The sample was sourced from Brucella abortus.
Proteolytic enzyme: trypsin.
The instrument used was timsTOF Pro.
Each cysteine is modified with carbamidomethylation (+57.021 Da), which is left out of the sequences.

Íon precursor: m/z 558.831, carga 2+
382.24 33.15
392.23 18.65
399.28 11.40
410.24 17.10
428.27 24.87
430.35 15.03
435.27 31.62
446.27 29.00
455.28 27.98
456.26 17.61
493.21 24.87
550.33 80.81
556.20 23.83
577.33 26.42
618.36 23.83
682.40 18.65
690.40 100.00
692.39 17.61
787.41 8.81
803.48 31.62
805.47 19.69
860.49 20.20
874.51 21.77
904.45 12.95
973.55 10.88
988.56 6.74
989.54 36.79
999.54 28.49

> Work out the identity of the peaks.
- y4, 446.27
- y6 +LM, 690.40
- y7 +L, 803.48
- y8 +A, 874.51
- y9 +N, 988.56
- b8++, 428.27
- b4-NH3, 410.24
- precursor-NH3++, 550.33

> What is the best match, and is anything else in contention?
KNALLMLASR
Confidence: near certain
Also possible: n/a

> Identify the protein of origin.
Probable periplasmic serine endoprotease DegP-like (BruAb1_1389, Q57CB4), residues 503 to 512.

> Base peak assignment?
mz=690.40; ion=y6; description=the last 6 residues (LMLASR), charge 1+

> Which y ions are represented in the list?
y4, y6, y7, y8 and y9.